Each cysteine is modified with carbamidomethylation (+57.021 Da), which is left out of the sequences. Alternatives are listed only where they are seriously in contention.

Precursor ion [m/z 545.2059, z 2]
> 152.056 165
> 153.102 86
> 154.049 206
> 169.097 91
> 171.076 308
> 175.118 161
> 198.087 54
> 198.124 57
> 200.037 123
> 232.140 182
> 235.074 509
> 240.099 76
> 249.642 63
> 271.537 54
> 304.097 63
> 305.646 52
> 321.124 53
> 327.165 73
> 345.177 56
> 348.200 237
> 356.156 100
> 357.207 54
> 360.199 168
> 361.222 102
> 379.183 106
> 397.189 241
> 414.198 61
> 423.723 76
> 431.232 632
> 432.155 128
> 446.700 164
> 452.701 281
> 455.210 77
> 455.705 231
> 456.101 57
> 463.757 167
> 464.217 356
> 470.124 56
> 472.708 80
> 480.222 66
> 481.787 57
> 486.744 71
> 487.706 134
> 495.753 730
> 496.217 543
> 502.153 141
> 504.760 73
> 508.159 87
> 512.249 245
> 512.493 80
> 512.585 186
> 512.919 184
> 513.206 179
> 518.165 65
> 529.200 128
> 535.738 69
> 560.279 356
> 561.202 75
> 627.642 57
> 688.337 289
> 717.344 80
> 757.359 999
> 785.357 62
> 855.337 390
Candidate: SM[Oxidation]S[Phospho]QEAQRG
Certainty: firm
Also possible: none found
Molecular formula: C37H65N14O20PS
Intensity explained: 47%
Source protein: Telethonin (Tcap, O70548)
Location: 159-167
Organism: Mus musculus
Residues whose order the peaks leave open: S1-M2, R8-G9
Explained peaks: 232.140 y2+, 360.199 y3+, 431.232 y4+, 560.279 y5+, 688.337 y6+, 855.337 y7+, 235.074 b2+, 757.359 y7-H3PO4+, 379.183 y7-H3PO4++, 452.701 y8-H3PO4++, 171.076 b2-CH4SO+, 304.097 b3-H3PO4+, 432.155 b4-H3PO4+, 561.202 b5-H3PO4+, 496.217 precursor-H3PO4++, 513.206 precursor-CH4SO++

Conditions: Sampled organism(s): Mus musculus. Muscle lysed in 8 M urea, trypsin digested; phosphopeptides enriched by Fe(III)-IMAC; unmodified peptides TMT10plex or TMTpro 16plex labelled and high-pH fractionated; nanoLC C18 DDA HCD on Q Exactive HF or Orbitrap Fusion Lumos.